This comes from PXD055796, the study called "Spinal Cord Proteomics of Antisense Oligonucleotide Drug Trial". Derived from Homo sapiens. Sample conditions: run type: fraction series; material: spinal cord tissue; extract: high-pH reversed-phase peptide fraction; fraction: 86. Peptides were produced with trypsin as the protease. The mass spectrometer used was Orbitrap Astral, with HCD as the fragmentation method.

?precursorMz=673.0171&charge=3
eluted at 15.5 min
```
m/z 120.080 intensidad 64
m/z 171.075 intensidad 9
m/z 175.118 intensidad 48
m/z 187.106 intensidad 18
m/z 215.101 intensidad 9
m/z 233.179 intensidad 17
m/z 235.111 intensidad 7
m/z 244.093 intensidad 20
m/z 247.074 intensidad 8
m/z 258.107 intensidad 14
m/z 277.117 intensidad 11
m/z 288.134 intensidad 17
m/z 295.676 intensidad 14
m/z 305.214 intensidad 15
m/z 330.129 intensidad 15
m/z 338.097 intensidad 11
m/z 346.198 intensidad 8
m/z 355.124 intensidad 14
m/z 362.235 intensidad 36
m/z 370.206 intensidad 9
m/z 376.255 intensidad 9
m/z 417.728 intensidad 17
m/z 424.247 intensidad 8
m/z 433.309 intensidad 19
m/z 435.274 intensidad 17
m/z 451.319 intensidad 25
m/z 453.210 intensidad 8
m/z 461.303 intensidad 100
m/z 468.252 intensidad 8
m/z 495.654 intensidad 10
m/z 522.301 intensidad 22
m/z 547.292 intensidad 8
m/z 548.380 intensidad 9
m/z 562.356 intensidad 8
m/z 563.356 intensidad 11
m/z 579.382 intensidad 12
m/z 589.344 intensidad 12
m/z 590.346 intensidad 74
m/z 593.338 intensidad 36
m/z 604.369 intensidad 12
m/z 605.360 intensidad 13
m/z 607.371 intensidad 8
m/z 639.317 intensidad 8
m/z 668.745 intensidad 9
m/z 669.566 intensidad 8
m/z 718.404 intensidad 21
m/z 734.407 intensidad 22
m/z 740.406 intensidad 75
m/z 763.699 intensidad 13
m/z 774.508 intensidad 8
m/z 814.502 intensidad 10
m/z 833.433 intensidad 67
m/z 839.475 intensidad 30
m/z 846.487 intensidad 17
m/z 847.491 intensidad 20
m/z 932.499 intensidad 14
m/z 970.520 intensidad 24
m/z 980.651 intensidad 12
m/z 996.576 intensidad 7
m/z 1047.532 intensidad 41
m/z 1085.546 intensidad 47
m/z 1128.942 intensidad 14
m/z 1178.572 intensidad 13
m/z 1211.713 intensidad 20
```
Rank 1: (+304.21)-GVEQDVDMVFASFIR
Match confidence: 0.99
PTMs: a TMTpro tag on the N-terminus
Elemental formula: C84[13C]7H142N20[15N]2O27S
Calculated mass: 2016.0311 Da
Error: -0.8 ppm
Intensity explained: 66%
Bond coverage: 13 of 14
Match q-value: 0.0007
Source protein: Pyruvate kinase PKM (PKM, P14618)
Residues: 232-246
Protein's organism: Homo sapiens
Observed mass: 2016.029 Da
Cleavage: one end was not made by the enzyme
Order not fixed by the main ion series: F13-I14
Ions assigned: b2 (461.303), y6 (740.406), b3 (590.346), b5 (833.433), Imm-F (120.080), y1 (175.118), y9 (1085.546), b7 (1047.532), b1 (362.235), y5 (593.338), y7 (839.475), y8 (970.520), y4 (522.301), b4 (718.404), internal QD (244.093), a2 (433.309), internal DV-CO (187.106), y3 (435.274), internal DVD (330.129), intact tag (305.214), b6 (932.499), internal EQ (258.107), b8 (1178.572), internal DV (215.101), internal DM (247.074), a3 (562.356), internal FASF (453.210)